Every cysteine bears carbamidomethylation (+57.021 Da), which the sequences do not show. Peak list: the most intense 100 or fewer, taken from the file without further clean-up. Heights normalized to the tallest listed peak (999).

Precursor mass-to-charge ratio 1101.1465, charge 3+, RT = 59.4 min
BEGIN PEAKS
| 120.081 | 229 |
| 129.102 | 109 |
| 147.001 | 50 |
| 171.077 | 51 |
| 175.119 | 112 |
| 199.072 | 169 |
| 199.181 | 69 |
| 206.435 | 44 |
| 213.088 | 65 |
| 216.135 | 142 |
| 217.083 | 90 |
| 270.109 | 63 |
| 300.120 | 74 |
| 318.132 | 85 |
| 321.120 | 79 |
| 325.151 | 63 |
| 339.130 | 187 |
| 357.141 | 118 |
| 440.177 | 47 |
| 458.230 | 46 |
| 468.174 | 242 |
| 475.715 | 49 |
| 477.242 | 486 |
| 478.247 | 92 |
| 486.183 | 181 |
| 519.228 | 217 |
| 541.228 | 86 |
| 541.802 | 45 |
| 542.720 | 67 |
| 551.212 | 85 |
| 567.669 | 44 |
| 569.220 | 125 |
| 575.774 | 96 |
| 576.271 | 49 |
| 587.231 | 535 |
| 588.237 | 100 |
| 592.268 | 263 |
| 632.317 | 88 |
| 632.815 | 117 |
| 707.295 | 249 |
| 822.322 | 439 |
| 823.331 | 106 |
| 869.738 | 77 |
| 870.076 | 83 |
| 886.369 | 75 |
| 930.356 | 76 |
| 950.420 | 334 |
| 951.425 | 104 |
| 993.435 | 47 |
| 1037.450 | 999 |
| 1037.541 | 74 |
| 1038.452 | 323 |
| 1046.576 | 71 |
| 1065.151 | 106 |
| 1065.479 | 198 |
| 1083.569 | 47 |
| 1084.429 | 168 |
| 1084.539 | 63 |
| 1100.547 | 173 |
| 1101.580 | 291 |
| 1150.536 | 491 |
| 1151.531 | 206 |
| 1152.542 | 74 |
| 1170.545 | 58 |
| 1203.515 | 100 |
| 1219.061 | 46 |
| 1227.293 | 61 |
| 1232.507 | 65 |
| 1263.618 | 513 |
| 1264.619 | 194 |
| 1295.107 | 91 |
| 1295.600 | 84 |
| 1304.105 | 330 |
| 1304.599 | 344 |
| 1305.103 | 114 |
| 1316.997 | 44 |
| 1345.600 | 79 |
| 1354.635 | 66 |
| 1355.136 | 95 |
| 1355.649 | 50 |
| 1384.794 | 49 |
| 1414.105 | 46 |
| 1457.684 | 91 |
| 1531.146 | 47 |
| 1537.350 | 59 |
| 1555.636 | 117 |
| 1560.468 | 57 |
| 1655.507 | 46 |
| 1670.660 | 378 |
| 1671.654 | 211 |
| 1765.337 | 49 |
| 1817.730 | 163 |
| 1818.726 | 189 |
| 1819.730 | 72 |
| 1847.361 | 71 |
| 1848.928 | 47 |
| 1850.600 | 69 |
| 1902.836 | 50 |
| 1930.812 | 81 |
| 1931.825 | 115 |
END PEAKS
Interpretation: QASSETPGCTDRGNSDDFILISKDDDGSSAR (prob. 90%)
PTMs: only the fixed ones
Molecular formula: C131H209N41O57S
Calculated monoisotopic mass: 3300.4437 Da
Precursor mass error: -7.9 ppm
Explained intensity: 52%
Backbone bonds with an ion: 9 of 30
Taxon: Homo sapiens
Neutral mass: 3300.418 Da
Fragment assignments: imm(F) = 120.081; y1 = 175.119; int. SE-H2O = 199.072; int. SK = 216.135; int. SE = 217.083; b3-NH3 = 270.109; int. SET-H2O = 300.120; int. SET = 318.132; b4-NH3 = 357.141; y9++ = 475.715; y5 = 477.242; y5 M+1 = 478.247; b5-NH3 = 486.183; y10++ = 519.228; y11++ = 575.774; y11++ M+1 = 576.271; b6-NH3 = 587.231; b6-NH3 M+1 = 588.237; y6 = 592.268; y12++ = 632.317; y12++ M+1 = 632.815; y7 = 707.295; y8 = 822.322; y8 M+1 = 823.331; y9 = 950.420; y9 M+1 = 951.425; y10 = 1037.450; y10 M+1 = 1038.452; y11 = 1150.536; y11 M+1 = 1151.531; y11 M+2 = 1152.542; y12 = 1263.618; y12 M+1 = 1264.619

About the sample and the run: The sample originates from Homo sapiens. Experimental condition: clinical group: histologically normal; time: fetal; material: heart; extract: basic reversed-phase peptide fractionation; method: basic reversed-phase fractionation, LTQ Orbitrap Elite; fraction: 08. Protein cleavage by trypsin. Precursor fragmentation: HCD.